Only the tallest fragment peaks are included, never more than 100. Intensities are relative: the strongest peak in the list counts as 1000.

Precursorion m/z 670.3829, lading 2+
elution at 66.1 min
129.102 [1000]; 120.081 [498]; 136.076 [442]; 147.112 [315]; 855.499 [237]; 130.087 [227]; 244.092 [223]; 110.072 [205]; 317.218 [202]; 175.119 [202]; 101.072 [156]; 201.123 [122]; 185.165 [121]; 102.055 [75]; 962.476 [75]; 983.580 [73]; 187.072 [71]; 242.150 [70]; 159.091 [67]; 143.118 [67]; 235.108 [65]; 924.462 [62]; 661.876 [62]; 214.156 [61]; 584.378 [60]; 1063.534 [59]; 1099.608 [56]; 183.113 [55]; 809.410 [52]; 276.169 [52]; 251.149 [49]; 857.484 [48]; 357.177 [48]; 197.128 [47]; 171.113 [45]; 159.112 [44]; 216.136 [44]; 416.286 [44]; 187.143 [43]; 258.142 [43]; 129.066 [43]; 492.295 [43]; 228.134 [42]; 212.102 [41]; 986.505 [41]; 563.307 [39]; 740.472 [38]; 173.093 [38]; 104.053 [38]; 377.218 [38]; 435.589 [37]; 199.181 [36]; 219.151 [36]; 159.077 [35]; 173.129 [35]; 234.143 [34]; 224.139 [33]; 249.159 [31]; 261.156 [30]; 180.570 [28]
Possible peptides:
- DAGLKN[+0.9840]GVPAVGLK	0.98
Mods: deamidation on N6
Error: +0.4 ppm
Matched intensity: 47%
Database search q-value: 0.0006
Protein: Coatomer subunit alpha (COPA, P53621)
Position in protein: 989-1002
Protein's organism: Homo sapiens
Ion assignments:
m/z 129.102: y1-H2O
m/z 147.112: y1
m/z 855.499: y9
m/z 130.087: y1-NH3
m/z 244.092: b3
m/z 317.218: y3
m/z 983.580: y10
m/z 187.072: b2
m/z 242.150: int AGL
m/z 924.462: b10
m/z 661.876: precursor-NH3++
m/z 584.378: y6
m/z 1063.534: b12-NH3
m/z 357.177: b4
m/z 416.286: y4
m/z 492.295: y10++
m/z 228.134: int AVG
m/z 740.472: y8
m/z 159.077: a2

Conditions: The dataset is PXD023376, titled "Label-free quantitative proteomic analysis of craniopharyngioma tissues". Origin (species): Homo sapiens. Sample details: material: tumor tissue; clinical group: adamantinomatous craniopharyngioma. Protein digestion was performed with trypsin. Fragment spectra were generated by HCD and measured on Q Exactive Plus.